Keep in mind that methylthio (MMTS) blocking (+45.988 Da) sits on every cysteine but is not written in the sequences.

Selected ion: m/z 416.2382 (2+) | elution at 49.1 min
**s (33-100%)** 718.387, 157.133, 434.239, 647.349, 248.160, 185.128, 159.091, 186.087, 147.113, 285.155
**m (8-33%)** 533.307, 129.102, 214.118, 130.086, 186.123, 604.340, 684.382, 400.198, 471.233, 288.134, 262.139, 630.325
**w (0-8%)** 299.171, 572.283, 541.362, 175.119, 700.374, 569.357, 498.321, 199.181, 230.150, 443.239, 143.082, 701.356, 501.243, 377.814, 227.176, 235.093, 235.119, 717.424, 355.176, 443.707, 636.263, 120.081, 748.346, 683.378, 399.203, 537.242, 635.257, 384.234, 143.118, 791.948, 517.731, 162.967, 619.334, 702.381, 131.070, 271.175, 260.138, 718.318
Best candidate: IANVWTK - secure, 99%
PTMs: none
Molecular formula: C39H62N10O10
Backbone bonds with an ion: 6 of 6
Organism: Marchantia polymorpha
Observed mass: 830.462 Da
Order not shown by the fragments: none
What each peak is:
ion	m/z
y1-H2O+	129.102
y1-NH3+	130.086
y1+	147.113
a2+	157.133
Imm-W	159.091
b2+	185.128
AN internal	186.087
NV-CO internal	186.123
NV internal	214.118
y2-H2O+	230.150
y2+	248.160
WT-CO internal	260.138
a3+	271.175
ANV internal	285.155
WT internal	288.134
b3+	299.171
NVW internal	400.198
y3+	434.239
ANVW internal	471.233
NVWT internal	501.243
y4+	533.307
y5-NH3+	630.325
y5+	647.349
y6-H2O+	700.374
y6-NH3+	701.356
y6+	718.387

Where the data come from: Derived from Marchantia polymorpha. Proteins were digested with trypsin. The fragmentation method was HCD, and the measurements were made on Orbitrap Exploris 480.